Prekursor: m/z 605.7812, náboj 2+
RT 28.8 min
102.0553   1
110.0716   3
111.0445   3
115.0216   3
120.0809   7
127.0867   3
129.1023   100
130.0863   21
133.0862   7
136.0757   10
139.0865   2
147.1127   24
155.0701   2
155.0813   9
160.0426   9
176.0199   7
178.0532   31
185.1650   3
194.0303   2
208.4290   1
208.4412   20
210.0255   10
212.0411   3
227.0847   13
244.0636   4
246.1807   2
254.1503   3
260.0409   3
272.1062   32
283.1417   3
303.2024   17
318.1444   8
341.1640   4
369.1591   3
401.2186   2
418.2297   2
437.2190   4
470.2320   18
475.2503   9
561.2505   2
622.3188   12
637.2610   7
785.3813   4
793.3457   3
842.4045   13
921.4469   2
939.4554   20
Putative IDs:
1. C[Pyro-carbamidomethyl]KPGYFGDGVK: leaning
Neutral mass: 1209.548 Da
Peak labels: y(1) 147.1127; y(2) 246.1807; y(3) 303.2024; y(4) 418.2297; y(5) 475.2503; y(6) 622.3188; y(7) 785.3813; y(8) 842.4045; y(9) 939.4554; y(9)++ 470.2320; b(2) 272.1062; b(3) 369.1591; y(1)-H2O 129.1023; y(1)-NH3 130.0863; y(9)-H2O 921.4469; a(3) 341.1640; int. PG-CO 127.0867; int. PG 155.0813; int. PGY 318.1444; int. PGYFGD 637.2610; F immonium 120.0809; Y immonium 136.0757

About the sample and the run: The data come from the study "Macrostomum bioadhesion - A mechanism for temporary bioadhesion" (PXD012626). The specimen is from Macrostomum lignano. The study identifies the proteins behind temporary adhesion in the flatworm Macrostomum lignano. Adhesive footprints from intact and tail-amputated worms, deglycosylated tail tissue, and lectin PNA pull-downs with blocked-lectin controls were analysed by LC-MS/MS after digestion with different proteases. Sample details: strain: DV1; material: adhesive footprints. Protease for the digest: trypsin. MS/MS on Q Exactive, fragmentation by HCD.